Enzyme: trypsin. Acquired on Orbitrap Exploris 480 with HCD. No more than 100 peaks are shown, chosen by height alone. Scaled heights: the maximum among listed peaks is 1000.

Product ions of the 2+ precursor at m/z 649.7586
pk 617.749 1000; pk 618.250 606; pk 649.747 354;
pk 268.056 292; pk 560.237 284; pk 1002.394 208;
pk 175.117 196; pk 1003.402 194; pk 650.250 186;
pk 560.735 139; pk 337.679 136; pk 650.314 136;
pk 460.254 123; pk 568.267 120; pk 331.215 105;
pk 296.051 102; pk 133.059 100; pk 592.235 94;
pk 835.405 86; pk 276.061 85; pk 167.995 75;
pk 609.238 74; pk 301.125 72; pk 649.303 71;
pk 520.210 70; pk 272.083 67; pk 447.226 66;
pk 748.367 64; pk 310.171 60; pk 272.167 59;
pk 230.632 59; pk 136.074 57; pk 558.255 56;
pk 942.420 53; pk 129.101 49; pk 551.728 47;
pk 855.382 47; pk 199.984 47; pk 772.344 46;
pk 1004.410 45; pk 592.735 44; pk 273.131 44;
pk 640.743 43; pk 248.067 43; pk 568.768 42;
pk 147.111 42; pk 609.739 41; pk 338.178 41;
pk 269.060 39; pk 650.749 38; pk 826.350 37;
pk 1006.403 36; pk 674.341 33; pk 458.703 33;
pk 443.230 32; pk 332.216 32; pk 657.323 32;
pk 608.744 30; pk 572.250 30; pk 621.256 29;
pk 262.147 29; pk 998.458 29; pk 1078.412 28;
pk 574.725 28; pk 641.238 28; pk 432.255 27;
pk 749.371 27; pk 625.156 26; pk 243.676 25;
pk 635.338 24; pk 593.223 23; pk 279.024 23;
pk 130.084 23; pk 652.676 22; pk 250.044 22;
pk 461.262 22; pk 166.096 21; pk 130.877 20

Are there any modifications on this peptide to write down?
Yes, modified as follows: carbamidomethylation on C2 and oxidation on M4.

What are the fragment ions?
175.117 y1, 331.215 y2, 460.254 y3, 674.341 y5, 337.679 y5++, 592.235 y9++, 276.061 b2, 625.156 b5, 443.230 y3-NH3, 558.255 y4-NH3, 657.323 y5-NH3, 772.344 y6-NH3, 1006.403 y8-NH3, 560.237 y9-CH4SO++, 248.067 a2, 617.749 precursor-CH4SO++, 640.743 precursor-H2O++, 649.747 precursor++, 332.216 y2 isotope, 338.178 y5++ isotope, 560.735 y9-CH4SO++ isotope, 592.735 y9++ isotope, 618.250 precursor-CH4SO++ isotope, 650.250 precursor++ isotope, 650.749 precursor++ 2nd isotope

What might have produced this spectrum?
1. DC[Carbamidomethyl]SM[Oxidation]DVDERR	almost certain

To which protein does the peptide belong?
Two-component response regulator-like APRR5 (APRR5, Q6LA42), residues 460 to 469 (shared; other genes: 2).